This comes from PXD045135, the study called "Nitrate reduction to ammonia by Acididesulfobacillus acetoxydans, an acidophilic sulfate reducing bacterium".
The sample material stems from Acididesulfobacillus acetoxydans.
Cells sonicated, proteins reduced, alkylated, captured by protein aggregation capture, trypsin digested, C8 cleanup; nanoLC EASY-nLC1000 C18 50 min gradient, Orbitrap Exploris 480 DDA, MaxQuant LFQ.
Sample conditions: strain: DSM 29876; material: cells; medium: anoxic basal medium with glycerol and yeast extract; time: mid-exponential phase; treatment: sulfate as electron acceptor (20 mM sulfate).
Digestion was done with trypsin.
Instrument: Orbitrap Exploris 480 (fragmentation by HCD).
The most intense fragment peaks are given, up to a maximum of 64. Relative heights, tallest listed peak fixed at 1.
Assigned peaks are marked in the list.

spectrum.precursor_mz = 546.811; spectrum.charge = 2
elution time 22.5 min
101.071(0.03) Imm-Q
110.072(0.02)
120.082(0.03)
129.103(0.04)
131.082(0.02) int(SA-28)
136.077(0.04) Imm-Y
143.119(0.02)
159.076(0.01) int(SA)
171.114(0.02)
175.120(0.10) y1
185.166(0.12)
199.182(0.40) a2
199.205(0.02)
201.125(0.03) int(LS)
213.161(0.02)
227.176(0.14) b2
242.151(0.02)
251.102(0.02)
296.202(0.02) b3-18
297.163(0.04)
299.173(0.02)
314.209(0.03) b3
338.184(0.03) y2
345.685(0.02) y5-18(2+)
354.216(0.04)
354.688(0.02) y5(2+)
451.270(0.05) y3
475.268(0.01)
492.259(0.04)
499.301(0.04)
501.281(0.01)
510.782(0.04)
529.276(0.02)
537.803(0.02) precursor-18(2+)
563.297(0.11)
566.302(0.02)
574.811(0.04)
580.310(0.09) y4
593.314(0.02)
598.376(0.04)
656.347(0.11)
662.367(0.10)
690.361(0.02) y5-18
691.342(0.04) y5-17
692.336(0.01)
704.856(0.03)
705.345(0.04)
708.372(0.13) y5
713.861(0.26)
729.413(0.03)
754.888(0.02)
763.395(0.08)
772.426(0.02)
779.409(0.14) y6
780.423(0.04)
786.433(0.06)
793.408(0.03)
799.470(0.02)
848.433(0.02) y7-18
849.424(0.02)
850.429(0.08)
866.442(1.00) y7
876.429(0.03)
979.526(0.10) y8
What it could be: {"LLSAQELYR": 0.99}
Modified residues: none
Formula: C49H81N13O15
Matched intensity: 59%
Backbone bonds with an ion: 8 of 8
Protein's organism: Acididesulfobacillus acetoxydans
Likely co-fragmented peptide: AGLGMVAGM[Oxidation]LR, 2+, precursor 546.29. Ions: b3 (242.151), b4 (299.173), y4 (492.259), y5 (563.297), y6 (662.367), y7 (793.408), y8 (850.429)